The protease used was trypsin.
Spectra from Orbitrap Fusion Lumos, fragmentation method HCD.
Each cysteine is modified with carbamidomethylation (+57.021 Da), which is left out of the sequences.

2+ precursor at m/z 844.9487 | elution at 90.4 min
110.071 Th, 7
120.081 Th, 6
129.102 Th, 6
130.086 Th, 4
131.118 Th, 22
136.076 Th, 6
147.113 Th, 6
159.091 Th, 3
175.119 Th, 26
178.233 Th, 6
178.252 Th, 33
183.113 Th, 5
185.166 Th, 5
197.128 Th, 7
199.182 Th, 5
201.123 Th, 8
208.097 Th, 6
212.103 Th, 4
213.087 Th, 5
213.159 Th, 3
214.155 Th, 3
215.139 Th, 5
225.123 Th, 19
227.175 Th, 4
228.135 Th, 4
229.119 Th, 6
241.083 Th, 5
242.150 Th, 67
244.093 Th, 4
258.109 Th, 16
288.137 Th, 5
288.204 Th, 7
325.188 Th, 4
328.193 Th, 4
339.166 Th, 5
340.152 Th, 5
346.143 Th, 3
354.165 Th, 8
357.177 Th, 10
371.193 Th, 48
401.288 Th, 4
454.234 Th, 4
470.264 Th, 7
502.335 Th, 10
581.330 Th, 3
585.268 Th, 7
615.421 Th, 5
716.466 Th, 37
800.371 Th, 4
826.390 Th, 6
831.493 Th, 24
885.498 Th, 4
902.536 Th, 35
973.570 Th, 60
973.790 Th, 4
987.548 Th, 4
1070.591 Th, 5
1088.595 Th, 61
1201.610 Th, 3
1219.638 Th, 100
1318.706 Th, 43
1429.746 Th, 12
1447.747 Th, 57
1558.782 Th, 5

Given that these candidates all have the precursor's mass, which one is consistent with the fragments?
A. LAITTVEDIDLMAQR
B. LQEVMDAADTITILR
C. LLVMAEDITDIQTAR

Result: B, LQEVMDAADTITILR.

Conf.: high, 99%
What each peak is: 175.119 -> y1; 197.128 -> int TI-18; 199.182 -> int IL-28; 201.123 -> int EV-28; 214.155 -> a2; 215.139 -> int TI; 225.123 -> b2-17; 227.175 -> int IL; 229.119 -> int EV; 242.150 -> b2; 258.109 -> int QE; 288.204 -> y2; 339.166 -> int QEV-18; 346.143 -> int VMD; 354.165 -> b3-17; 357.177 -> int QEV; 371.193 -> b3; 401.288 -> y3; 470.264 -> b4; 502.335 -> y4; 615.421 -> y5; 716.466 -> y6; 831.493 -> y7; 885.498 -> y8-17; 902.536 -> y8; 973.570 -> y9; 1070.591 -> y10-18; 1088.595 -> y10; 1219.638 -> y11; 1318.706 -> y12; 1429.746 -> y13-18; 1447.747 -> y13; 1558.782 -> y14-17